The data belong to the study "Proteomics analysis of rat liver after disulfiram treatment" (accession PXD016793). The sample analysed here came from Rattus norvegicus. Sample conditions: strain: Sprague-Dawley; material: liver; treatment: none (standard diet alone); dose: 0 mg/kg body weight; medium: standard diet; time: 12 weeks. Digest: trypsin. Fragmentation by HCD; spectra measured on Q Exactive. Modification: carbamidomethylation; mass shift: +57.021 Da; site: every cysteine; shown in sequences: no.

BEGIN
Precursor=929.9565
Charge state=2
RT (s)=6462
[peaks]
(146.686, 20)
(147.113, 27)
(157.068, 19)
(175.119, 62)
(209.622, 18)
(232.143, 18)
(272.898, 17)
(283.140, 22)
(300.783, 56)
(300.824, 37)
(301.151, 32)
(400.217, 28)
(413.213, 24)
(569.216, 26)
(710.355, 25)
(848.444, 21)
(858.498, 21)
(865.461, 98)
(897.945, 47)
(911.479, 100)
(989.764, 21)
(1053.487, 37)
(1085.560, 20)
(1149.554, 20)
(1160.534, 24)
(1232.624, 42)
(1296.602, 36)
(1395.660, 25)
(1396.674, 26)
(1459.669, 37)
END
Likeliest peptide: KGDVYFNSGDLLM[Oxidation]IDR, 0.90
Chemical formula: C81H127N21O27S
Calculated monoisotopic mass: 1857.8931 Da
Mass error: +2.9 ppm
Intensity explained: 32%
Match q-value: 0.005
Measured neutral mass: 1857.898 Da
Identified fragments:
175.119	y_1
1232.624	y_11-CH4SO
1459.669	y_12
1296.602	y_11
301.151	b_3
400.217	b_4
710.355	b_6
283.140	b_3-H2O
1149.554	y_10
1085.560	y_10-CH4SO